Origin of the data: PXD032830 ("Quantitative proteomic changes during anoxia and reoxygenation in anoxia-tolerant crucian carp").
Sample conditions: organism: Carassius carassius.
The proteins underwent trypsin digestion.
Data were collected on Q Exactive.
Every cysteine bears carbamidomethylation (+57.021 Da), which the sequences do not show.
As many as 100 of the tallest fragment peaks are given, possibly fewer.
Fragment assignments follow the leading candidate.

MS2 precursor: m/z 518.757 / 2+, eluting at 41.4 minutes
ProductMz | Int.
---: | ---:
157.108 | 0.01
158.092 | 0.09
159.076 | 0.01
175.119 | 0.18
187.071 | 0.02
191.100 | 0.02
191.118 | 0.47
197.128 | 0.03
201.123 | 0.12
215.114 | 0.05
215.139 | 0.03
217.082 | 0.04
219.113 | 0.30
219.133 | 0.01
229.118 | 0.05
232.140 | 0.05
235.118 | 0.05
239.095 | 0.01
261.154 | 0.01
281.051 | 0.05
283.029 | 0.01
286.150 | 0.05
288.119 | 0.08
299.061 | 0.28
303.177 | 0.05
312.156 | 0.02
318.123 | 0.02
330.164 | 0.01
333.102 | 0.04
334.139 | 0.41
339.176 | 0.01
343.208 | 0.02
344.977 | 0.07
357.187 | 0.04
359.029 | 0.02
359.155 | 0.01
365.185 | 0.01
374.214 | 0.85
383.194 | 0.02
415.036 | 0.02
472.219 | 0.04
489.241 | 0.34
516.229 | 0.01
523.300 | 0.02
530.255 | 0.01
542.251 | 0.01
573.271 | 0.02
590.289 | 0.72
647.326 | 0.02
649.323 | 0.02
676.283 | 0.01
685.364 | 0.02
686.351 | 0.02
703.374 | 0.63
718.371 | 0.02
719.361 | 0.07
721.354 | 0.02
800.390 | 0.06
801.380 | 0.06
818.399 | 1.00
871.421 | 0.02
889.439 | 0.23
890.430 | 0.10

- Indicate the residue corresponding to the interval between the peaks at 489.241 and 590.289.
  The spacing of 101.048 matches threonine (T), whose residue mass is 101.048.

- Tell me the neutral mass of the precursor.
  Neutral mass = 2 × (m/z − 1.00728) = 1035.499 Da.

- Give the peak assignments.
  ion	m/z
y1	175.119
y2	232.140
y3	303.177
y4	374.214
y5	489.241
y6	590.289
y7	703.374
y8	818.399
y9	889.439
b2	219.113
b3	334.139
y1-18	157.108
y1-17	158.092
y2-17	215.114
y3-17	286.150
y4-17	357.187
y5-17	472.219
y7-18	685.364
y7-17	686.351
y8-18	800.390
y8-17	801.380
y9-18	871.421
b5-18	530.255
a2	191.118
int(AD-28)	159.076
int(AD)	187.071
int(LT-18)	197.128
int(DL-28)	201.123
int(LT)	215.139
int(TD)	217.082
int(DL)	229.118
int(TDA)	288.119
int(DLT-18)	312.156
int(DLT)	330.164
int(TDAA)	359.155

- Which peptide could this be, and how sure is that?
  FADLTDAAGR
Probability: 0.99

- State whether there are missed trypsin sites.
  Missed sites: 0.

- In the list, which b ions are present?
  b2 and b3.

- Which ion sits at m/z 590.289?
  The peak at m/z 590.289 is y6: the last 6 residues (TDAAGR), charge 1+.